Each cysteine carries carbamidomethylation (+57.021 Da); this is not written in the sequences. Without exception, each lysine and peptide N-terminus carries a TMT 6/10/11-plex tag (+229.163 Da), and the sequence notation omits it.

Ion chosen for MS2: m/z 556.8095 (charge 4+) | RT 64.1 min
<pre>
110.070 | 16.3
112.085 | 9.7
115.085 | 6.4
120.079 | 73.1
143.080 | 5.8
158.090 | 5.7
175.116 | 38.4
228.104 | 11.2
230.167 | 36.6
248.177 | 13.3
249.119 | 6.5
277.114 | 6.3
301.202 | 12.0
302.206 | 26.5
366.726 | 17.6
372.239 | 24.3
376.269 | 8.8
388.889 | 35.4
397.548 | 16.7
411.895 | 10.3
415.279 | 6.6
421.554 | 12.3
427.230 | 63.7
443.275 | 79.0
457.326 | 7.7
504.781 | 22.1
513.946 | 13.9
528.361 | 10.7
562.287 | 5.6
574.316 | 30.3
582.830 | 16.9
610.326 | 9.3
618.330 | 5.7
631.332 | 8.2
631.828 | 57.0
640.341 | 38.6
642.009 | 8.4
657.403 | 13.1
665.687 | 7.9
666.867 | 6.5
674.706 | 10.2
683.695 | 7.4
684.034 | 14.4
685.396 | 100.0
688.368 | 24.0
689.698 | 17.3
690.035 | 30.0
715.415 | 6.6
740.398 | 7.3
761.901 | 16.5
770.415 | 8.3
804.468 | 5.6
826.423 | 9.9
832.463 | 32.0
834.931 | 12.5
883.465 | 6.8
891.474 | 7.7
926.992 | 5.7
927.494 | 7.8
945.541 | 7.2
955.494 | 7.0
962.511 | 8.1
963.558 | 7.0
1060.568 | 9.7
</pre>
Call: AAALEFLN[+0.9840]RFEEAKR, 99%
Mods: deamidation on N8
Chemical formula: C95[13C]8H164N24[15N]2O28
Calculated mass: 2223.2417 Da
Matched intensity: 80%
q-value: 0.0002
Source protein: Stress-induced-phosphoprotein 1 (Stip1, Q60864)
Position in protein: 79-93
Species: Mus musculus
Marked peaks: {"immonium R-NH3": 112.09, "internal AA-CO": 115.09, "immonium F": 120.08, "internal AA": 143.08, "y1-NH3": 158.09, "y1": 175.12, "tag ion": 230.17, "internal EF-CO": 249.12, "internal EF": 277.11, "b1": 301.20, "y3++": 302.21, "y4++": 366.73, "b2": 372.24, "y7+++": 388.89, "a3": 415.28, "y8+++": 427.23, "b3": 443.28, "y6++": 504.78, "y10+++": 513.95, "y7-NH3++": 574.32, "y7++": 582.83, "y13+++": 618.33, "y8-H2O++": 631.33, "y8-NH3++": 631.83, "y8++": 640.34, "y14+++": 642.01, "a5": 657.40, "b14+++": 684.03, "b5": 685.40, "y9-NH3++": 688.37, "y4-NH3": 715.42, "y10-NH3++": 761.90, "y10++": 770.42, "a6": 804.47, "y11-NH3++": 826.42, "b6": 832.46, "y11++": 834.93, "y12++": 891.47, "y13++": 926.99, "y13++ isotope": 927.49, "b7": 945.54, "y14++": 962.51, "b8": 1060.57}

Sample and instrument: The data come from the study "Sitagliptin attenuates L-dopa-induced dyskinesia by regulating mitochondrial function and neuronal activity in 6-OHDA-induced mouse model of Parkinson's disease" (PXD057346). The sample originates from Mus musculus. Proteins were subjected to digestion with trypsin. Mass spectrometer: Orbitrap Exploris 240. Fragmentation method: HCD.